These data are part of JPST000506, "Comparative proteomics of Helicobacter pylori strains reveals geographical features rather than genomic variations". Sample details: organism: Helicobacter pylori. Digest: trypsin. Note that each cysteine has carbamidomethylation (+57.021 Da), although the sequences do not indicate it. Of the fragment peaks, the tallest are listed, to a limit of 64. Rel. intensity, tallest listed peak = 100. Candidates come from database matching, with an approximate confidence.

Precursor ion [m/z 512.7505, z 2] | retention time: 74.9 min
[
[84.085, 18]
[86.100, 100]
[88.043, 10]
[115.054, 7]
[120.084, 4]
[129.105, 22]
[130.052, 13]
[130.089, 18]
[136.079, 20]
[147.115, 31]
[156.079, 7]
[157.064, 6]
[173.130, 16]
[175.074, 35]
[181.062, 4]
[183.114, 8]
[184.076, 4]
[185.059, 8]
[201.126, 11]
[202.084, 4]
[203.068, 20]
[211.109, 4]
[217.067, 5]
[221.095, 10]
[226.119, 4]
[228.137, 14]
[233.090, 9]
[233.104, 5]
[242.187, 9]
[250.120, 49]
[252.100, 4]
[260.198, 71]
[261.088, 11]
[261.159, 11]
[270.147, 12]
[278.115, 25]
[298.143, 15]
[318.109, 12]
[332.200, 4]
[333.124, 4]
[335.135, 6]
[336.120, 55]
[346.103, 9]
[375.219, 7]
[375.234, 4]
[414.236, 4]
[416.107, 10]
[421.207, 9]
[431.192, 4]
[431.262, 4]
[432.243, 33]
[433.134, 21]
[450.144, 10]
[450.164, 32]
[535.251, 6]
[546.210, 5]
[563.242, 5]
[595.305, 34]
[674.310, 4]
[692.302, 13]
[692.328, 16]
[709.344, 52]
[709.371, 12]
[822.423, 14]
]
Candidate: DSINYGDIK 99%
PTMs: none | Calculated mass: 1023.4873 Da | Precursor error: -0.8 ppm | Share of listed intensity explained: 35% | Neutral mass: 1023.486 Da
Labelled peaks:
[
[84.085, 18] [unknown]
[86.100, 100] [unknown]
[88.043, 10] [unknown]
[115.054, 7] [unknown]
[120.084, 4] [unknown]
[129.105, 22] [unknown]
[130.052, 13] [unknown]
[130.089, 18] [unknown]
[136.079, 20] [unknown]
[147.115, 31] [y1]
[156.079, 7] [unknown]
[157.064, 6] [unknown]
[173.130, 16] [unknown]
[175.074, 35] [a2]
[181.062, 4] [unknown]
[183.114, 8] [unknown]
[184.076, 4] [unknown]
[185.059, 8] [b2-H2O]
[201.126, 11] [unknown]
[202.084, 4] [unknown]
[203.068, 20] [b2]
[211.109, 4] [unknown]
[217.067, 5] [unknown]
[221.095, 10] [unknown]
[226.119, 4] [unknown]
[228.137, 14] [unknown]
[233.090, 9] [unknown]
[233.104, 5] [unknown]
[242.187, 9] [y2-H2O]
[250.120, 49] [unknown]
[252.100, 4] [unknown]
[260.198, 71] [y2]
[261.088, 11] [unknown]
[261.159, 11] [unknown]
[270.147, 12] [unknown]
[278.115, 25] [unknown]
[298.143, 15] [b3-H2O]
[318.109, 12] [unknown]
[332.200, 4] [unknown]
[333.124, 4] [unknown]
[335.135, 6] [internal-NYG]
[336.120, 55] [unknown]
[346.103, 9] [unknown]
[375.219, 7] [y3]
[375.234, 4] [unknown]
[414.236, 4] [y4-H2O]
[416.107, 10] [unknown]
[421.207, 9] [unknown]
[431.192, 4] [unknown]
[431.262, 4] [unknown]
[432.243, 33] [y4]
[433.134, 21] [unknown]
[450.144, 10] [unknown]
[450.164, 32] [unknown]
[535.251, 6] [unknown]
[546.210, 5] [unknown]
[563.242, 5] [unknown]
[595.305, 34] [y5]
[674.310, 4] [unknown]
[692.302, 13] [unknown]
[692.328, 16] [y6-NH3]
[709.344, 52] [y6]
[709.371, 12] [unknown]
[822.423, 14] [y7]
]